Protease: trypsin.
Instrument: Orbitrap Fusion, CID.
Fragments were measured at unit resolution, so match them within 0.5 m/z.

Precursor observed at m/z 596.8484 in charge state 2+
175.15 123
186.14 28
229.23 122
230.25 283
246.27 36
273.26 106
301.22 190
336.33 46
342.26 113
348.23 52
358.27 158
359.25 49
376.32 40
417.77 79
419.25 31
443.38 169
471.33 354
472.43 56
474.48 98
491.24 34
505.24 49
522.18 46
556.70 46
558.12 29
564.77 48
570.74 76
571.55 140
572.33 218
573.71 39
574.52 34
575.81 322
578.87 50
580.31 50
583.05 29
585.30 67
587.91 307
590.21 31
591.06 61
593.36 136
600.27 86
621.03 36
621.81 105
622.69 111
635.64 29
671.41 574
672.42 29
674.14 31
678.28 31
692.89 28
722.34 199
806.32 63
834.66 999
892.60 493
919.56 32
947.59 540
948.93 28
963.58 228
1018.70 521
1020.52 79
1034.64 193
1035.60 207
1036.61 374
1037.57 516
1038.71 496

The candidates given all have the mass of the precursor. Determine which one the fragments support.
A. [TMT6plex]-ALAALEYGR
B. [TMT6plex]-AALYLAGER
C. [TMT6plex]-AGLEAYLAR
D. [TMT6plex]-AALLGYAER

Choice C, [TMT6plex]-AGLEAYLAR. Matched ions (b and y): 5 for A, 5 for B, 16 for C and 4 for D.

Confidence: very strong, 99%
Annotated peaks: 175.15 = y1 | 246.27 = y2 | 359.25 = y3 | 593.36 = y5 | 722.34 = y6 | 892.60 = y8 | 301.22 = b1 | 358.27 = b2 | 471.33 = b3 | 600.27 = b4 | 671.41 = b5 | 834.66 = b6 | 947.59 = b7 | 1018.70 = b8 | 229.23 = y2-17 | 342.26 = y3-17 | 505.24 = y4-17 | 273.26 = a1 | 443.38 = a3 | 919.56 = a7 | 587.91 = parent-18^2 | 472.43 = b3 M+1 | 672.42 = b5 M+1